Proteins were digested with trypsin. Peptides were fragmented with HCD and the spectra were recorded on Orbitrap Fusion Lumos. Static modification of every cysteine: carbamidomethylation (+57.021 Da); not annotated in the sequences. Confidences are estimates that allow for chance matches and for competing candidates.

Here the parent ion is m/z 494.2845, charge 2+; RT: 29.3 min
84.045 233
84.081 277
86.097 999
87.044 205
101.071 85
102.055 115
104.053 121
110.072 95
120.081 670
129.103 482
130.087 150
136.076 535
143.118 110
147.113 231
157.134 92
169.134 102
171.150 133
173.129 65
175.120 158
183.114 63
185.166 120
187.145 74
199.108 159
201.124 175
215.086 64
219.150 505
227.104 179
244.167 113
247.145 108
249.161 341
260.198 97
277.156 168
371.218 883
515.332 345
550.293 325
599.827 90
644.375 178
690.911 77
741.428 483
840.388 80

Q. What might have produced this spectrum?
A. FVPEGIVAR
Confidence: 98%

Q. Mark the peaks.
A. 84.045 E-H2O immonium, 86.097 L/I immonium, 102.055 E immonium, 120.081 F immonium, 175.120 y1, 199.108 internal PE-CO, 219.150 a2, 227.104 internal PE, 247.145 b2, 371.218 y7++, 515.332 y5, 644.375 y6, 741.428 y7

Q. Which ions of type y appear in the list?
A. y1, y5, y6 and y7.

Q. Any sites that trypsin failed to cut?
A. Zero missed sites.